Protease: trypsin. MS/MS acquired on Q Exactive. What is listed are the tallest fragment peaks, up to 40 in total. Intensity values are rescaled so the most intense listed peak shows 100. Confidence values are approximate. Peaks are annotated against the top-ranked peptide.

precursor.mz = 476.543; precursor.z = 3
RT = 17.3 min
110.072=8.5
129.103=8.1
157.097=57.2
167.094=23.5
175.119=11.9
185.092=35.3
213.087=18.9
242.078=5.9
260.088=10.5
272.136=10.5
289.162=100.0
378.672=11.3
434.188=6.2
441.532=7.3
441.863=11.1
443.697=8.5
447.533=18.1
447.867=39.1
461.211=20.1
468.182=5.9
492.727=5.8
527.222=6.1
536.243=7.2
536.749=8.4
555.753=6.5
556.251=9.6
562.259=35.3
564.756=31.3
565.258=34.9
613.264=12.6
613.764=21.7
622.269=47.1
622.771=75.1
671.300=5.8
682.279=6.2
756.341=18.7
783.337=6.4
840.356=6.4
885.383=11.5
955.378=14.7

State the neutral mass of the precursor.
(m/z − 1.00728) × 3 = 1426.607 Da.

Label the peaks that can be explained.
* 289.16 = y2
* 157.10 = a2
* 622.27 = y11(2+)
* 562.26 = y5
* 185.09 = b2
* 565.26 = y10(2+)+i
* 564.76 = y10(2+)
* 461.21 = y4
* 213.09 = int(PD)
* 756.34 = y6
* 447.53 = y12(3+)
* 613.26 = y11-18(2+)
* 175.12 = y1
* 885.38 = y7
* 378.67 = y6(2+)
* 272.14 = y2-17
* 260.09 = int(DGS)
* 110.07 = imm. H
* 536.75 = y9(2+)+i
* 536.24 = y9(2+)
* 555.75 = y10-18(2+)
* 434.19 = y7-18(2+)
* 468.18 = int(H(cam)TGD)
* 242.08 = int(DGS-18)
* 492.73 = y8(2+)

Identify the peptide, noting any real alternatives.
SPDGSVEH(cam)TGDNR - 90%